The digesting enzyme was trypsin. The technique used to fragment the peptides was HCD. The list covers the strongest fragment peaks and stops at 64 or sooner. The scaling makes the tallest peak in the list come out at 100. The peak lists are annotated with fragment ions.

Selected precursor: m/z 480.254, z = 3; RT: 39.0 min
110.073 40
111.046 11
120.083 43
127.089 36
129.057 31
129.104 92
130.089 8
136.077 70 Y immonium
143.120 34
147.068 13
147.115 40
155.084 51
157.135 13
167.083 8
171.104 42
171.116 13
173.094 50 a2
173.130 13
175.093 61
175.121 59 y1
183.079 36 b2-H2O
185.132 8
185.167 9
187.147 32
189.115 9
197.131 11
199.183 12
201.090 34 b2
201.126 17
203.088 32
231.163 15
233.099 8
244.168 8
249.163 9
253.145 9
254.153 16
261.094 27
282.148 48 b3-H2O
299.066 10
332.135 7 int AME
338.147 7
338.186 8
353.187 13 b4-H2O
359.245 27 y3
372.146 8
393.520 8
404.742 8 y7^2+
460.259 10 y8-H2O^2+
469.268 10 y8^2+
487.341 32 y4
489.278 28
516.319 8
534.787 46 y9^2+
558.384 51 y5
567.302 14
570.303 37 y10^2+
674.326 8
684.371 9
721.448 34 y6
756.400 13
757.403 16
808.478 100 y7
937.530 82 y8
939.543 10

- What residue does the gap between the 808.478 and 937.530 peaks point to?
  It works out to 129.052, which fits glutamate (E) (residue mass 129.043).

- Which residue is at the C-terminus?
  That is arginine (R).

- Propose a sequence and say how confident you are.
  EAVAMESYAKALR, secure

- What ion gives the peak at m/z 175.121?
  The peak at m/z 175.121 belongs to y1, i.e. the last residue (R), charge 1+.